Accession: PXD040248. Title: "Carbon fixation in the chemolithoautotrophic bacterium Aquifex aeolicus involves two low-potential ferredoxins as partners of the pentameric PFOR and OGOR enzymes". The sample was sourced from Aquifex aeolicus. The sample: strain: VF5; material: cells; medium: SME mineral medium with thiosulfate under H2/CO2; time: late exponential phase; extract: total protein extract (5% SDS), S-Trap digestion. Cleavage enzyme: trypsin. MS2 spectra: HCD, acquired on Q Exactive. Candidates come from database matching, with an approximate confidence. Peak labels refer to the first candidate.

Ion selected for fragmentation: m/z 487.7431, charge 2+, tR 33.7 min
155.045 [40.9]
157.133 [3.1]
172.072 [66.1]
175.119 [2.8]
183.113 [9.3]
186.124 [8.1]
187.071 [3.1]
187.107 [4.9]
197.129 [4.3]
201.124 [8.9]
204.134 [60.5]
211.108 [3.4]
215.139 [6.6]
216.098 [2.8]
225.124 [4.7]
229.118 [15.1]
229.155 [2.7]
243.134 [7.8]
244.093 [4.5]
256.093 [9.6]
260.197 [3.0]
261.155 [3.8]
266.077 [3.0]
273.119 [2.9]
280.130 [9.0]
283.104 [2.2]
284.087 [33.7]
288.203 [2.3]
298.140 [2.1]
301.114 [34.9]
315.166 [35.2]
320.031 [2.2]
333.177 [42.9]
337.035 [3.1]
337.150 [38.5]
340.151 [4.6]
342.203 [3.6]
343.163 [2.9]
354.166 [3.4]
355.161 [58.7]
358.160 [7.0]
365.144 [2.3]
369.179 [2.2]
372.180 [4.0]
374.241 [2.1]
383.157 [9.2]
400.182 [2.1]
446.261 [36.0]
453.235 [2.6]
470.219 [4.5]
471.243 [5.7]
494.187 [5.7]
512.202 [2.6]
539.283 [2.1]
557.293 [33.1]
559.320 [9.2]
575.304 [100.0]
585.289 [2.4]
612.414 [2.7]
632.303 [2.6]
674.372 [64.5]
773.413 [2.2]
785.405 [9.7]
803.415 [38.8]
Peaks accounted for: 155.05 b2-NH3; 172.07 b2; 186.12 y2-H2O; 187.07 internal-EG; 187.11 y2-NH3; 201.12 internal-EV-CO; 204.13 y2; 211.11 internal-EV-H2O; 215.14 internal-EI-CO; 216.10 internal-NE-CO; 225.12 internal-EI-H2O; 229.12 internal-EV; 243.13 internal-EI; 244.09 internal-NE; 273.12 a3; 283.10 b3-H2O; 284.09 b3-NH3; 301.11 b3; 315.17 y3-H2O; 333.18 y3; 340.15 internal-EVE-H2O; 342.20 internal-VEI; 343.16 internal-NEV; 354.17 internal-EIE-H2O; 358.16 internal-EVE; 372.18 internal-EIE; 383.16 b4-NH3; 400.18 b4; 446.26 y4; 471.24 internal-EVEI; 512.20 b5-NH3; 557.29 y5-H2O; 575.30 y5; 674.37 y6; 785.41 y7-H2O; 803.42 y7
Call: GNEVEIEGK 99%
Modifications: none | Chemical formula: C40H67N11O17 | Monoisotopic mass: 973.4716 Da | Intensity explained: 78% | Bonds covered: 6 of 8 | From protein: Co-chaperonin GroES (groES, O67942) | Order taken from the database: G1-N2, G8-K9